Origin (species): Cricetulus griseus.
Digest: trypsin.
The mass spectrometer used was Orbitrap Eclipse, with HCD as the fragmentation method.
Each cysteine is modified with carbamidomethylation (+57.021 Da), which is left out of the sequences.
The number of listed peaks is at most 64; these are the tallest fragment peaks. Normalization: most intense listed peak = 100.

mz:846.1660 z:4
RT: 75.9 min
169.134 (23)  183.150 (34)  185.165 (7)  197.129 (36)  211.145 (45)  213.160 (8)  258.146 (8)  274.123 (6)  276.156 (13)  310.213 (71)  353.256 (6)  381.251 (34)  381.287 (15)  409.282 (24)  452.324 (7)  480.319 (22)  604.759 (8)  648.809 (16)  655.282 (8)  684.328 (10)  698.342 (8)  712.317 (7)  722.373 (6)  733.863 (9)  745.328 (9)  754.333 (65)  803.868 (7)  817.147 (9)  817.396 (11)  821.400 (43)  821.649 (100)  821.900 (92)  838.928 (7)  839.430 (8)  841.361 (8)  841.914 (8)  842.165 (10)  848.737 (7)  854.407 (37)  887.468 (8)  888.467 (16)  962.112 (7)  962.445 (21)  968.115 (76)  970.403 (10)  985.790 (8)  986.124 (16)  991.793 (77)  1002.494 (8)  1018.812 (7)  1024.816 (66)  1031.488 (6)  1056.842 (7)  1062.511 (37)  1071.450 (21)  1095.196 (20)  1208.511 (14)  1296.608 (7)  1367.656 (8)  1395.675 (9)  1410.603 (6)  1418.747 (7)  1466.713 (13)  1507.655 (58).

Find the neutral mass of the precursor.
Result 3380.635 Da; calc: (m/z − 1.00728) × 4.

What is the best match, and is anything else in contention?
1. VPLVAPEDLRDDVIENVPTTHTEEYSGEEK (secure, 99%)

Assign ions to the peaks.
821.649 y29++++ isotope, 821.900 y29++++ 2nd isotope, 991.793 y26+++, 968.115 y25+++, 310.213 b3, 1024.816 y27+++, 754.333 y13++, 1507.655 y13, 211.145 int(PL), 821.400 y29++++, 1062.511 y28+++, 854.407 y22+++, 197.129 b2, 381.251 int(PLVA), 183.150 int(PL-CO), 409.282 b4, 169.134 a2, 480.319 b5, 1071.450 y9, 888.467 b16++, 381.287 a4, 1208.511 y10, 276.156 y2, 970.403 y8, 842.165 prec-NH3++++ isotope, 745.328 y13-H2O++, 841.361 y7, 604.759 y10++, 655.282 y11++, 258.146 y2-H2O, 841.914 prec-NH3++++, 213.160 int(LV), 712.317 y6, 452.324 a5, 185.165 int(LV-CO), 803.868 y14++, 1410.603 y12, 1031.488 y18++